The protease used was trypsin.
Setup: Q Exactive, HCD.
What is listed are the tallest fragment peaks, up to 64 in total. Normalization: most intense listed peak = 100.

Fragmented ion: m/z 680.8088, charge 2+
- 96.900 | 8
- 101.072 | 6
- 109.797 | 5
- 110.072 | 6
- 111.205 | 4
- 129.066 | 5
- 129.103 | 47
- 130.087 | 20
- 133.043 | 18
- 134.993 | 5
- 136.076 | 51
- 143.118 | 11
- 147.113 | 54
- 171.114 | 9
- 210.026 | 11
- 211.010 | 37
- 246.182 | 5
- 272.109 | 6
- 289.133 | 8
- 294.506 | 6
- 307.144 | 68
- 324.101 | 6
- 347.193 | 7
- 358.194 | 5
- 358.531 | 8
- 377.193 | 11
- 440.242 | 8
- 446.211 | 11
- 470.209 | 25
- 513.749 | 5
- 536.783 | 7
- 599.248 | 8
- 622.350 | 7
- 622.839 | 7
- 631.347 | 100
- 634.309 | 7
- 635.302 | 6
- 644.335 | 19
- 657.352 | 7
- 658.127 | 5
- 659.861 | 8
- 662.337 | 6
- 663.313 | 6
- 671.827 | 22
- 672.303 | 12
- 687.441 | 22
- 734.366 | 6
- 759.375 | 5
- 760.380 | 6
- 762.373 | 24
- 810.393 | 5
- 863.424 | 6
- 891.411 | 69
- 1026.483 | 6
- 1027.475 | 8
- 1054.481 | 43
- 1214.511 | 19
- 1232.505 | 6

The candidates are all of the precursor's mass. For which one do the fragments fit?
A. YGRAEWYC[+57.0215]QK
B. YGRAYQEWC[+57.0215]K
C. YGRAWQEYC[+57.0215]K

Which one? C, YGRAWQEYC[+57.0215]K. Per candidate, the matched b and y ions number 3 for A, 5 for B and 11 for C.

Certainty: 99%
Peak labels:
101.072 imm Q
129.103 y(1)-H2O+
130.087 y(1)-NH3+
133.043 imm C(cam)
136.076 imm Y
147.113 y(1)+
289.133 y(2)-H2O+
307.144 y(2)+
324.101 internal YC[+57.0215]
377.193 b(3)+
446.211 b(7)++
470.209 y(3)+
599.248 y(4)+
634.309 b(5)+
672.303 parent-NH3++
762.373 b(6)+
863.424 a(7)+
891.411 b(7)+
1026.483 a(8)+
1054.481 b(8)+
1214.511 b(9)+